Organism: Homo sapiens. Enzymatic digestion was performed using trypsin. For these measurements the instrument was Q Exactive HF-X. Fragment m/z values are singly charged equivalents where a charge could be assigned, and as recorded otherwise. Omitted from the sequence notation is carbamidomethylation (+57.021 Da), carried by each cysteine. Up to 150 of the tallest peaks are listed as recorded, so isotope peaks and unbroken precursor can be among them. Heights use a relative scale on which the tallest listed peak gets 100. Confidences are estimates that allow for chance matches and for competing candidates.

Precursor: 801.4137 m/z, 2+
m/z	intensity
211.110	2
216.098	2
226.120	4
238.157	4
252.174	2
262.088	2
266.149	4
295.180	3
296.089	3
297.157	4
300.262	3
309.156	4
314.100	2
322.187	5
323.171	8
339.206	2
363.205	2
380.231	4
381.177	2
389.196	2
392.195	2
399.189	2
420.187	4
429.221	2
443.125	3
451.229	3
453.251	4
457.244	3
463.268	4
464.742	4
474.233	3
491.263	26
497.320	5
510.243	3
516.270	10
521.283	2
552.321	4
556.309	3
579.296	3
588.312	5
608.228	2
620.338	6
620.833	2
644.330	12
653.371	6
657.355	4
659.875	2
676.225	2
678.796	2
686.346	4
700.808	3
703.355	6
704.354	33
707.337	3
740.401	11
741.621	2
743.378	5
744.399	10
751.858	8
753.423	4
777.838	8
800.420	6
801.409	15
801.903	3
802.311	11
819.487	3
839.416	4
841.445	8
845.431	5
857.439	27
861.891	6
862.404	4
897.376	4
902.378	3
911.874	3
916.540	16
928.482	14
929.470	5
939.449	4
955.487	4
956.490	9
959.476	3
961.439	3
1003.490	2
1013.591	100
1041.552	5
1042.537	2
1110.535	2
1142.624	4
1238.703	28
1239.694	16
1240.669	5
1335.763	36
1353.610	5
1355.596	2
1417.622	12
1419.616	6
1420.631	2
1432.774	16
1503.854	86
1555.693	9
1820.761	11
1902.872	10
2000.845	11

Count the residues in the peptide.
The peptide has 14 residues.

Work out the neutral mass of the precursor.
Take the m/z, subtract 1.00728, multiply what remains by 2, and you get 1600.813 Da.

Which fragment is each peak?
y4 (497.320) | y7 +PPQ (819.487) | y8 +P (916.540) | y9 +P (1013.591) | y11 +PQ (1238.703) | y12 +P (1335.763) | y12-NH3^2 (659.875) | b3-H3PO4 (266.149) | b4-H3PO4 (363.205) | b5-H3PO4 (491.263) | b6-H3PO4 (588.312) | internal PPQ (323.171)

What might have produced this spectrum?
1) VS(ph)PPQPPPPQPPRK | very strong, 99%

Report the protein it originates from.
Isoform 5 of Splicing factor 1 (SF1, Q15637-5), residues 111 to 124.

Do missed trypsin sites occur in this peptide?
missed=1; after R13.

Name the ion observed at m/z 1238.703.
The peak at m/z 1238.703 is y11: the last 11 residues (PQPPPPQPPRK), charge 1+.